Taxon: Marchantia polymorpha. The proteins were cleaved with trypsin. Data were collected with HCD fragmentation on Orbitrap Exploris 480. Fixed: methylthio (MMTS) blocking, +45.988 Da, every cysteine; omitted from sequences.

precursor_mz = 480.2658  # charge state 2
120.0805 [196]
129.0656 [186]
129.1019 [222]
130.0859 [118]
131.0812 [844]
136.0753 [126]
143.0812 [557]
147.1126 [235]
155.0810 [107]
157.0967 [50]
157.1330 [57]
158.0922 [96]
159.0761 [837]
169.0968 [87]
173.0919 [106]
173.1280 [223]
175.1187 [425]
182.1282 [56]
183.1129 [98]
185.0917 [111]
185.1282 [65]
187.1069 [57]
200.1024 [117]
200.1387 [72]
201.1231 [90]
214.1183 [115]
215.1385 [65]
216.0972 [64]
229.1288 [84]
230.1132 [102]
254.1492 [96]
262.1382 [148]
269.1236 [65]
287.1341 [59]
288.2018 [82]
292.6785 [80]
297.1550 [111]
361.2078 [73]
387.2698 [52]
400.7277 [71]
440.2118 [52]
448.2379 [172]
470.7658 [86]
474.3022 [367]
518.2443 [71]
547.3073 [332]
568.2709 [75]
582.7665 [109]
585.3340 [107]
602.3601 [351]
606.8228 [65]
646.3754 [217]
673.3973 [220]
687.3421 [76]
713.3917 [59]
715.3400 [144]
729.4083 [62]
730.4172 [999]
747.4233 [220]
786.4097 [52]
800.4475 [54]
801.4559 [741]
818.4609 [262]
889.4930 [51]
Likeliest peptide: SAAGAQSVLR - 99%
Modifications: none | Molecular formula: C39H70N14O14 | Precursor mass error: -2.7 ppm | Backbone bonds with an ion: 8 of 9 | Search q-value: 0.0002
What each peak is:
129.0656 internal-AG
131.0812 a(2)
143.0812 internal-AA
158.0922 y(1)-NH3
159.0761 b(2)
169.0968 internal-SV-H2O
175.1187 y(1)
187.1069 internal-SV
200.1024 internal-AQ
216.0972 internal-QS
230.1132 b(3)
269.1236 b(4)-H2O
287.1341 b(4)
288.2018 y(2)
292.6785 y(5)-H2O++
387.2698 y(3)
474.3022 y(4)
585.3340 y(5)-NH3
602.3601 y(5)
673.3973 y(6)
713.3917 y(7)-NH3
730.4172 y(7)
801.4559 y(8)